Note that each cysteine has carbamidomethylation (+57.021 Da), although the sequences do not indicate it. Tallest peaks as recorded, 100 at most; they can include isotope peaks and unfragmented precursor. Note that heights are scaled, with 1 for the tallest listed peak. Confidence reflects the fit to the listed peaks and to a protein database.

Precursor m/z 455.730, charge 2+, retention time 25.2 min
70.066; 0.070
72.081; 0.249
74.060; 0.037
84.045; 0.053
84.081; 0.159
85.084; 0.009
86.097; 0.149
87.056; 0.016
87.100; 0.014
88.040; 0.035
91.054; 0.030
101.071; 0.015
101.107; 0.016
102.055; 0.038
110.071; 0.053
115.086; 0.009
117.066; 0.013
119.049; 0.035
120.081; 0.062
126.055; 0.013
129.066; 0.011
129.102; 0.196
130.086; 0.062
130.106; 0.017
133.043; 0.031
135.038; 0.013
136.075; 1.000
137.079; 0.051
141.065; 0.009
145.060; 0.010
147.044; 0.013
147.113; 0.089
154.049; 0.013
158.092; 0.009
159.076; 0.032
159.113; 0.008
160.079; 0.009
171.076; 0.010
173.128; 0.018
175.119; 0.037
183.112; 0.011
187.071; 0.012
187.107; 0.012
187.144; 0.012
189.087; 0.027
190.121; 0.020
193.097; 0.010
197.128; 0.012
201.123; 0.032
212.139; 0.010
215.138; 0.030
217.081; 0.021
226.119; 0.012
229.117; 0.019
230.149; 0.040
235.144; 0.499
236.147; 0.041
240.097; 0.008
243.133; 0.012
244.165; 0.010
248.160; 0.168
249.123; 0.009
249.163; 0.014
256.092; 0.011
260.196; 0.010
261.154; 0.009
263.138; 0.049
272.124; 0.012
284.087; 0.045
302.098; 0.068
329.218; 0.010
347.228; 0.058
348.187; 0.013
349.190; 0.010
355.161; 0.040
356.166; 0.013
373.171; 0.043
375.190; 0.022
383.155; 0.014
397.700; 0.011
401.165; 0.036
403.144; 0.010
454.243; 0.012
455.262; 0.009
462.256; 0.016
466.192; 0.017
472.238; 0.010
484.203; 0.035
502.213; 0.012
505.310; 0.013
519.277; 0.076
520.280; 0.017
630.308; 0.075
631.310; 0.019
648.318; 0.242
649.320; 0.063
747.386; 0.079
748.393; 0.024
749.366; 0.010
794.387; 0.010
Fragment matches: imm. Y = 136.075 | a2 = 235.144 | imm. V = 72.081 | y6 = 648.318 | y1-H2O = 129.102 | y2 = 248.160 | imm. K-NH3 = 84.081 | y1 = 147.113 | y7 = 747.386 | y5 = 519.277 | y6-H2O = 630.308 | EGD internal = 302.098 | y6 M+1 = 649.320 | y1-NH3 = 130.086 | y3 = 347.228 | imm. E-H2O = 84.045 | imm. Y M+1 = 137.079 | b2 = 263.138 | EGD-H2O internal = 284.087 | GDVT internal = 373.171 | a2 M+1 = 236.147 | y2-H2O = 230.149 | imm. E = 102.055 | imm. T = 74.060 | VEGD internal = 401.165 | imm. D = 88.040 | VT internal = 201.123 | EG-CO internal = 159.076 | y7 M+1 = 748.393 | y6-H2O M+1 = 631.310 | VE internal = 229.117 | VT-CO internal = 173.128 | y5 M+1 = 520.280 | y1-H2O M+1 = 130.106 | imm. K = 101.107 | y4 = 462.256 | y2 M+1 = 249.163 | EG internal = 187.071 | GDV internal = 272.124 | VT-H2O internal = 183.112 | y3-H2O = 329.218 | imm. K-NH3 M+1 = 85.084 | EG-CO internal M+1 = 160.079
Peptide matches: {"YVEGDVTK": "99%"}
Mods: none; Calculated mass: 909.4444 Da; Intensity explained: 77%; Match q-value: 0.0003; Observed mass: 909.445 Da; Order not shown by the fragments: none

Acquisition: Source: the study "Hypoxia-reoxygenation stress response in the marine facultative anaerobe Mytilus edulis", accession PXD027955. Species: Mytilus edulis. The sample: material: digestive gland mitochondria; extract: phosphoprotein enrichment; treatment: hypoxia-reoxygenation (10 min anoxia, 15 min reoxygenation). The protease used was trypsin. The measurements were made on Q Exactive.